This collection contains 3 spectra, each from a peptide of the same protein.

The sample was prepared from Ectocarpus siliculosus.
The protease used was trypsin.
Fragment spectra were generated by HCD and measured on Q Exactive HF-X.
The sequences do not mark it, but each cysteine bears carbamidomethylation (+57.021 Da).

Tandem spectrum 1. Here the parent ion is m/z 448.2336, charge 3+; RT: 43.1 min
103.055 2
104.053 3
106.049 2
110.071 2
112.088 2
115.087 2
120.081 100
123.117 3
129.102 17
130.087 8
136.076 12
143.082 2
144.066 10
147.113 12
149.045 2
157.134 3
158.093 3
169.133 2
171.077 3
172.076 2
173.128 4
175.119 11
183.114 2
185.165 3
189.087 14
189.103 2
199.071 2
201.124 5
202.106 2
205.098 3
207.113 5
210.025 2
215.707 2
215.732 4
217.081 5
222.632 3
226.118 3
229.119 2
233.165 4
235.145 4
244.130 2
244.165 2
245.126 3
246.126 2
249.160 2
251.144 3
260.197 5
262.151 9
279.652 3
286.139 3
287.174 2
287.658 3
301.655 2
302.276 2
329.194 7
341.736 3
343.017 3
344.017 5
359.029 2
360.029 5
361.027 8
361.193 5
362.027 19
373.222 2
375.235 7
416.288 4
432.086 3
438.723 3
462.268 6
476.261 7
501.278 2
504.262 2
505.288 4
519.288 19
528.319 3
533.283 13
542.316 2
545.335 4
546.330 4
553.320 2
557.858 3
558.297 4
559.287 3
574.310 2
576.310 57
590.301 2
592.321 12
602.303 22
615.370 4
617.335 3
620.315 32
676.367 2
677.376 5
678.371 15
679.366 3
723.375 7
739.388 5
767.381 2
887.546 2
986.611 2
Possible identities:
  RTAFGSFGGSLSR: firm
Explained peaks: imm. F at 120.081, y6 at 576.310, b6 at 620.315, b6-H2O at 602.303, y5 at 519.288, b5 at 533.283, a6 at 592.321, y1 at 175.119, y2 at 262.151, y7 at 723.375, y3 at 375.235, b3 at 329.194, b4 at 476.261, y4 at 462.268, internal SL at 201.124, a7 at 739.388, y6-H2O at 558.297, a5 at 505.288, internal SL-CO at 173.128, y2-NH3 at 245.126, internal FG at 205.098, y4-H2O(2+) at 222.632, y6-H2O(2+) at 279.652, y1-NH3 at 158.093, y6-NH3 at 559.287, y5-H2O(2+) at 251.144, internal SL-H2O at 183.114, b7 at 767.381, b6-H2O(2+) at 301.655, imm. R-NH3 at 112.088, y5-H2O at 501.278

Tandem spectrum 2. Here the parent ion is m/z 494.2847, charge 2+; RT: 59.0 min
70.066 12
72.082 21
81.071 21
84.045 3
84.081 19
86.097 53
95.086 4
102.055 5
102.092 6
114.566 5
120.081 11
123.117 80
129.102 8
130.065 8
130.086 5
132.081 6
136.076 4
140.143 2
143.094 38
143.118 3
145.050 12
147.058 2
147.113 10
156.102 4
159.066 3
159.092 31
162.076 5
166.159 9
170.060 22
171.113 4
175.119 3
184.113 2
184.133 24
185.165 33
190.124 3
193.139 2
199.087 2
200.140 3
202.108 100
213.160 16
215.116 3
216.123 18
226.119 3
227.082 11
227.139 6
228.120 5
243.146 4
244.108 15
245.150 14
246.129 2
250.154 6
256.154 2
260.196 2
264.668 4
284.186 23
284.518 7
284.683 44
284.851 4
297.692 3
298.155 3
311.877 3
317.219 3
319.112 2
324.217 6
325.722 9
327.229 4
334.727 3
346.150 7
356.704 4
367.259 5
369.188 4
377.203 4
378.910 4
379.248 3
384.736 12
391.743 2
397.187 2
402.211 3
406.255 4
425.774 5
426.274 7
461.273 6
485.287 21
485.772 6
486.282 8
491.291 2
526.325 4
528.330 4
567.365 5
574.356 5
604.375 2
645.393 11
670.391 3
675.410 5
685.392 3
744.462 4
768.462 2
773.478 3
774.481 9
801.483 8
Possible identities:
  WGVALGSGLK: firm
Explained peaks: imm. L/I at 86.097, imm. W at 159.092, imm. V at 72.082, imm. K-NH3 at 84.081, b2 at 244.108, y7 at 645.393, y1 at 147.113, y1-H2O at 129.102, y9 at 801.483, precursor-NH3(2+) at 485.772, y5 at 461.273, y1-NH3 at 130.086, y6 at 574.356, y8 at 744.462, y3 at 317.219, y2 at 260.196

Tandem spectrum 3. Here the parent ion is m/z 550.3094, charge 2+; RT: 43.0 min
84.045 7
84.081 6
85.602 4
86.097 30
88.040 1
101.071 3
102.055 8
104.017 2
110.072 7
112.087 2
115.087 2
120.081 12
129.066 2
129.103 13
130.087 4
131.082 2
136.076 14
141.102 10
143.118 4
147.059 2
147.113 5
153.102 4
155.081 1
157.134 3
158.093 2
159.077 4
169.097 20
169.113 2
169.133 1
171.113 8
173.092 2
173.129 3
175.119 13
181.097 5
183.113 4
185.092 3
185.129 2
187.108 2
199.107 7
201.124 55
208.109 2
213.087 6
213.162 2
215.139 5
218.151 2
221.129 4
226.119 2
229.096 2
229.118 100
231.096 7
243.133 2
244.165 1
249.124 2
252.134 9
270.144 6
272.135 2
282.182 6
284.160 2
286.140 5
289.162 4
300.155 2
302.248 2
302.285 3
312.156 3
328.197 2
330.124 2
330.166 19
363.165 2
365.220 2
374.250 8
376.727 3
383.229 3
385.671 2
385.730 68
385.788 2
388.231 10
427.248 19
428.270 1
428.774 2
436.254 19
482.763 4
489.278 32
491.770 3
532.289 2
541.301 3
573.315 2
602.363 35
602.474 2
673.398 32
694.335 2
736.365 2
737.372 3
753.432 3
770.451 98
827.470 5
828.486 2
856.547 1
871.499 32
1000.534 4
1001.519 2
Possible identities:
  VETPALTVNR: firm
Explained peaks: b2 at 229.118, y7 at 770.451, y7(2+) at 385.730, a2 at 201.124, y5 at 602.363, y4 at 489.278, y8 at 871.499, y6 at 673.398, imm. L/I at 86.097, internal PA at 169.097, y8(2+) at 436.254, y8-H2O(2+) at 427.248, b3 at 330.166, y1 at 175.119, y3 at 388.231, internal PA-CO at 141.102, internal TPA-H2O at 252.134, imm. E at 102.055, internal TP-CO at 171.113, imm. E-H2O at 84.045, internal ET at 231.096, internal TP at 199.107, internal ET-H2O at 213.087, internal PAL at 282.182, internal TPA at 270.144, internal LT at 215.139, internal TP-H2O at 181.097, y2 at 289.162, y9 at 1000.534, b3-H2O at 312.156, precursor-H2O(2+) at 541.301, y9-H2O(2+) at 491.770, internal TPAL at 383.229, y7-NH3 at 753.432, internal AL-CO at 157.134, y7-H2O(2+) at 376.727, y2-NH3 at 272.135, y6-H2O(2+) at 328.197, y1-NH3 at 158.093, internal AL at 185.129, imm. R-NH3 at 112.087

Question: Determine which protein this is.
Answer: Acetyl-CoA acetyltransferase, putative mitochondrial presursor (ACAT2, D8LH80).

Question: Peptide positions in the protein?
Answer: RTAFGSFGGSLSR (13-25), VETPALTVNR (80-89), WGVALGSGLK (135-144).

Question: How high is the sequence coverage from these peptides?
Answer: They cover 8% of the protein, 33 of its 397 residues.